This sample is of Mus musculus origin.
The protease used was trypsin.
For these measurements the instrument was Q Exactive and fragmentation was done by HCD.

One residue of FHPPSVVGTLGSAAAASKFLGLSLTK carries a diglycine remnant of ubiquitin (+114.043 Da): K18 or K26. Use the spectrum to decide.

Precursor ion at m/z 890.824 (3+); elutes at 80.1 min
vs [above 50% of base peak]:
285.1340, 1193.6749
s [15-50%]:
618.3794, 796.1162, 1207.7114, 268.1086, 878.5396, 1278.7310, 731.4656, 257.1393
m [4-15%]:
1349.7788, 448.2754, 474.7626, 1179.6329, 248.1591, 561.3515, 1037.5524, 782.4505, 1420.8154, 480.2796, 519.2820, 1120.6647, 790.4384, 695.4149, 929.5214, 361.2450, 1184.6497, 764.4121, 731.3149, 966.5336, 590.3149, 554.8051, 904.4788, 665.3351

The signal assigned to y6+ at 618.3794, y7+ at 731.4656 and y8+ at 878.5396 is compatible with K18 and not with K26. So it is K18: FHPPSVVGTLGSAAAASK[GG]FLGLSLTK.

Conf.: 99%
Fragment assignments: 248.1591: y2+, 257.1393: a2+, 285.1340: b2+, 361.2450: y3+, 448.2754: y4+, 480.2796: internal-PPSVV, 561.3515: y5+, 590.3149: b12++, 618.3794: y6+, 665.3351: b6+, 731.4656: y7+, 764.4121: b7+, 796.1162: y24+++, 878.5396: y8+, 904.4788: b9-H2O+, 1120.6647: y9+, 1179.6329: b12+, 1184.6497: y24-H2O++, 1193.6749: y24++, 1207.7114: y10+, 1278.7310: y11+, 1349.7788: y12+, 1420.8154: y13+